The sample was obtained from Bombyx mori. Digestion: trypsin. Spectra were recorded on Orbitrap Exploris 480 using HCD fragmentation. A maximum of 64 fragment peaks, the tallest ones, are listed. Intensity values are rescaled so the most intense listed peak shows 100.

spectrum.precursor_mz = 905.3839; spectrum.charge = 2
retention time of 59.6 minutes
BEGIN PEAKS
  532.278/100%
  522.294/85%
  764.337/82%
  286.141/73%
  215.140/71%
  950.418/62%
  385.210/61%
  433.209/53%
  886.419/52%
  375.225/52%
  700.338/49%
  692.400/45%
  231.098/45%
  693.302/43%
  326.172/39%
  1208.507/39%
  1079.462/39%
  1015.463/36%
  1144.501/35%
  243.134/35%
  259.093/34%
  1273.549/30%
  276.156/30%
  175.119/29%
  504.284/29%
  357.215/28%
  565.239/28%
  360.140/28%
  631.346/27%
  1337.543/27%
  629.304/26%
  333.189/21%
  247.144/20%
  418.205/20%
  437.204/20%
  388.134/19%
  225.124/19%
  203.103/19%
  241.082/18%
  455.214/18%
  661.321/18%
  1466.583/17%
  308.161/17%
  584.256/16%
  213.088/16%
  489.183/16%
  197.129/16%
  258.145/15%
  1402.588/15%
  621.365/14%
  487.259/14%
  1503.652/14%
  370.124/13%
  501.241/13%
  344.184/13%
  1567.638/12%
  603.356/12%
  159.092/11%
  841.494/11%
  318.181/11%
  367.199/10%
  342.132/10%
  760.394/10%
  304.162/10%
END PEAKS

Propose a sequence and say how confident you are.
ELTEEEEWAQM(+15.99)NER
Confidence: very strong

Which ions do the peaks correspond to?
175.119 -> y1 | 304.162 -> y2 | 418.205 -> y3 | 565.239 -> y4 | 693.302 -> y5 | 764.337 -> y6 | 950.418 -> y7 | 1079.462 -> y8 | 1208.507 -> y9 | 1337.543 -> y10 | 1466.583 -> y11 | 1567.638 -> y12 | 243.134 -> b2 | 344.184 -> b3 | 501.241 -> y4-CH4SO | 629.304 -> y5-CH4SO | 700.338 -> y6-CH4SO | 886.419 -> y7-CH4SO | 1015.463 -> y8-CH4SO | 1144.501 -> y9-CH4SO | 1273.549 -> y10-CH4SO | 1402.588 -> y11-CH4SO | 225.124 -> b2-H2O | 326.172 -> b3-H2O | 455.214 -> b4-H2O | 584.256 -> b5-H2O | 215.140 -> a2 | 342.132 -> internal-TEE-H2O | 360.140 -> internal-TEE | 370.124 -> internal-EEE-H2O | 388.134 -> internal-EEE | 489.183 -> internal-TEEE | 159.092 -> immonium W